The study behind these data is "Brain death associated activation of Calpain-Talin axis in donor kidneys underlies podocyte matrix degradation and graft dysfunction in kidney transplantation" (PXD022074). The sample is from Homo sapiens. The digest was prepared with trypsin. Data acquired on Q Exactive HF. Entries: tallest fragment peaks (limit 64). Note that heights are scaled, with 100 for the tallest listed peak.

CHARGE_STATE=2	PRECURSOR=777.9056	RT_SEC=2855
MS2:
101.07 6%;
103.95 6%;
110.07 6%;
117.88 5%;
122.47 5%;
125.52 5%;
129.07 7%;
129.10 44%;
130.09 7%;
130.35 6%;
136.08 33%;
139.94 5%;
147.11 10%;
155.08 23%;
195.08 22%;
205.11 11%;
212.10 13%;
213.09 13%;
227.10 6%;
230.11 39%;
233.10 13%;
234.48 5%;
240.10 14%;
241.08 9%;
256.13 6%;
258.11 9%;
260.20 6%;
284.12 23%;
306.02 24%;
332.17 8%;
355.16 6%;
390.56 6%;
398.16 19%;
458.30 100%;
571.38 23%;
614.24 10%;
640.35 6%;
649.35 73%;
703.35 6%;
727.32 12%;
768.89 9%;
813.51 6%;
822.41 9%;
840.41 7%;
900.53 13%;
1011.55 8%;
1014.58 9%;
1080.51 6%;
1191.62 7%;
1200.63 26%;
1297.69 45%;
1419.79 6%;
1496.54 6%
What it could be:
  QEPGENSEILPTLK (prob. 99%)
Modified residues: none
Monoisotopic mass: 1553.7937 Da
Matched intensity: 67%
Bonds covered: 9 of 13
Neutral mass: 1553.797 Da
Fragment assignments:
  147.11 y1+ +K
  260.20 y2+ +L
  458.30 y4+ +PT
  571.38 y5+ +L
  813.51 y7+ +EI
  900.53 y8+ +S
  1014.58 y9+ +N
  1200.63 y11+ +GE
  1297.69 y12+ +P
  649.35 y12++
  258.11 b2+ +QE
  355.16 b3+ +P
  129.10 y1-H2O+
  130.09 y1-NH3+
  640.35 y12-H2O++
  240.10 b2-H2O+
  241.08 b2-NH3+
  101.07 a1+
  230.11 a2+
  768.89 prec-H2O++
  155.08 internal PG
  227.10 internal EP
  284.12 internal EPG
  398.16 internal PGEN
  614.24 internal PGENSE